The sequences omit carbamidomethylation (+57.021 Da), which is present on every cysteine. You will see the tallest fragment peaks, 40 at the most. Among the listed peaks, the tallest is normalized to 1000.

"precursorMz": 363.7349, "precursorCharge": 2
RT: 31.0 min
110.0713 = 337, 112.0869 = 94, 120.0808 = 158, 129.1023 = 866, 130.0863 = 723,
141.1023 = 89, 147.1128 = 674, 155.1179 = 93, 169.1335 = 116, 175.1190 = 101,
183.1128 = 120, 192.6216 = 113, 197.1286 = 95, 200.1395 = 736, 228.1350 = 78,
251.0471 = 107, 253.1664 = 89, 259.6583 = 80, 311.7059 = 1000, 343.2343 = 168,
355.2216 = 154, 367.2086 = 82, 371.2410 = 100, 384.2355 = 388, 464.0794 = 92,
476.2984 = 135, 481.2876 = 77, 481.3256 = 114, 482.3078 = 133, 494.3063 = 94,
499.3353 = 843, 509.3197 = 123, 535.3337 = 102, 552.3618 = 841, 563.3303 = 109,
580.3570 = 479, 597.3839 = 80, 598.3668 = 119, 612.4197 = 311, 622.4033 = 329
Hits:
* GLGRPVK: 65%
* GGLRPVK: 20%
These differ by one swap of neighbours.
Assignments, assuming the first:
129.1023	y1-H2O
499.3353	y4
552.3618	a6
200.1395	a3
130.0863	y1-NH3
147.1128	y1
580.3570	b6
384.2355	b4
343.2343	y3
355.2216	p-NH3++
482.3078	y4-NH3
169.1335	int PV-CO
481.3256	y4-H2O
192.6216	b4++
563.3303	b6-NH3
197.1286	int PV
112.0869	imm. R-NH3
367.2086	b4-NH3
228.1350	b3
481.2876	b5

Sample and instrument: Enzymatic digestion was performed using trypsin. The spectra come from Orbitrap Exploris 480, and fragmentation was by HCD.